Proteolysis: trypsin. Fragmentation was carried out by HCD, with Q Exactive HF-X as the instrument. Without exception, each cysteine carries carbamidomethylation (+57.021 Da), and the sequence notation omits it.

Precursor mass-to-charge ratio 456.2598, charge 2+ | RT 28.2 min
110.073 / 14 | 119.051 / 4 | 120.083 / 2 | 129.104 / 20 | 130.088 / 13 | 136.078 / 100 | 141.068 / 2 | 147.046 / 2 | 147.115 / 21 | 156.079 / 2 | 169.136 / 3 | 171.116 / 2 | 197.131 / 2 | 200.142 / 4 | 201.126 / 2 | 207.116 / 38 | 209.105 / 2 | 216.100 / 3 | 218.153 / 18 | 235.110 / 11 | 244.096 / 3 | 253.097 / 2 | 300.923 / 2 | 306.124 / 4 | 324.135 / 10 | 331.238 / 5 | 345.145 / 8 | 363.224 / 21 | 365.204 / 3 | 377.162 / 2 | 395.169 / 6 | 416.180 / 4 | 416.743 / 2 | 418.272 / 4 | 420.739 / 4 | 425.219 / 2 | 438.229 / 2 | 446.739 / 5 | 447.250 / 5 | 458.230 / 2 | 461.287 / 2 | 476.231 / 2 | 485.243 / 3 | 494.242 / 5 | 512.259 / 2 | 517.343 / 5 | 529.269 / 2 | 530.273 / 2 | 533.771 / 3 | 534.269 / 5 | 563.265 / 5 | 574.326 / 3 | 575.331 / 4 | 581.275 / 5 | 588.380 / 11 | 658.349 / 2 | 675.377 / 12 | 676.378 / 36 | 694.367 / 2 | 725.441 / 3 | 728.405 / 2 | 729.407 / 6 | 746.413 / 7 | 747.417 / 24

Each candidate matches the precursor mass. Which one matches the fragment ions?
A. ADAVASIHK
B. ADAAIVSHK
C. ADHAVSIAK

C

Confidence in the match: 99%
Interpreted peaks: 147.115 (y1), 218.153 (y2), 331.238 (y3), 418.272 (y4), 517.343 (y5), 588.380 (y6), 725.441 (y7), 363.224 (y7²⁺), 420.739 (y8²⁺), 324.135 (b3), 395.169 (b4), 494.242 (b5), 581.275 (b6), 694.367 (b7), 129.104 (y1-H2O), 130.088 (y1-NH3), 200.142 (y2-H2O), 201.126 (y2-NH3), 306.124 (b3-H2O), 377.162 (b4-H2O), 476.231 (b5-H2O), 563.265 (b6-H2O), 447.250 (parent-H2O²⁺), 110.073 (H immonium)